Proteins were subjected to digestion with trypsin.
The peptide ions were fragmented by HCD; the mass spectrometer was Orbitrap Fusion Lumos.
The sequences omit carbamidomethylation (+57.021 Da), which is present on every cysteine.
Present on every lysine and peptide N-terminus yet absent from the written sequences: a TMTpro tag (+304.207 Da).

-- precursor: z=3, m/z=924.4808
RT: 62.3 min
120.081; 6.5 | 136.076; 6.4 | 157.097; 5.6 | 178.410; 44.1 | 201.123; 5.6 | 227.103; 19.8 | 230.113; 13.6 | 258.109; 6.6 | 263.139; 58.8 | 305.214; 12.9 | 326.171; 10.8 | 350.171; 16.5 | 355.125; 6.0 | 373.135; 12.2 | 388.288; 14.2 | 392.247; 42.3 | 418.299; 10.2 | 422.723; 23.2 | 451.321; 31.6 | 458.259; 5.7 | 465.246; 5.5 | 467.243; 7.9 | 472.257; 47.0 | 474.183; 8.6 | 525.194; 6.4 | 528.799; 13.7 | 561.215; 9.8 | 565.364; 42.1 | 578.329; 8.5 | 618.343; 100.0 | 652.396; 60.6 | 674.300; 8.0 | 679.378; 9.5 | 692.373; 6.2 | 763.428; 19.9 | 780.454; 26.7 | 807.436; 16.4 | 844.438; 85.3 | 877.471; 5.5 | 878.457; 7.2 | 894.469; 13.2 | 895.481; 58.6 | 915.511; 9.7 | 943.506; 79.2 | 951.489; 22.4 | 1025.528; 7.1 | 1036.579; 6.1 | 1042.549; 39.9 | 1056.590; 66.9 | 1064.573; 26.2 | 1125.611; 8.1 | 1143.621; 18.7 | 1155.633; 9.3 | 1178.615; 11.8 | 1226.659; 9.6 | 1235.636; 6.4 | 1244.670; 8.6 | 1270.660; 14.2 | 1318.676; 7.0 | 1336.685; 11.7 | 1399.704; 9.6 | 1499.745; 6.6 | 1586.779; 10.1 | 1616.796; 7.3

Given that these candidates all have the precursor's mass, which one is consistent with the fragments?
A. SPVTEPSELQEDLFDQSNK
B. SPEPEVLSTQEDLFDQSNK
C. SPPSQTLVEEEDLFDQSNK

SPEPEVLSTQEDLFDQSNK, choice B.

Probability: 99%
Peak labels:
Imm-F: 120.081
internal LS: 201.123
internal PE: 227.103
internal TQ: 230.113
internal QE: 258.109
whole tag: 305.214
internal PEV: 326.171
internal QED-H2O: 355.125
internal QED: 373.135
b1+: 392.247
y1+: 451.321
internal TQED: 474.183
y2+: 565.364
b3+: 618.343
y3+: 652.396
y4-NH3+: 763.428
y4+: 780.454
b5+: 844.438
y5-H2O+: 877.471
y5-NH3+: 878.457
y5+: 895.481
a6+: 915.511
b6+: 943.506
y6-NH3+: 1025.528
y6+: 1042.549
b7+: 1056.590
b8-H2O+: 1125.611
b8+: 1143.621
y7+: 1155.633
b9-H2O+: 1226.659
b9+: 1244.670
y8+: 1270.660
y9+: 1399.704
b12+: 1616.796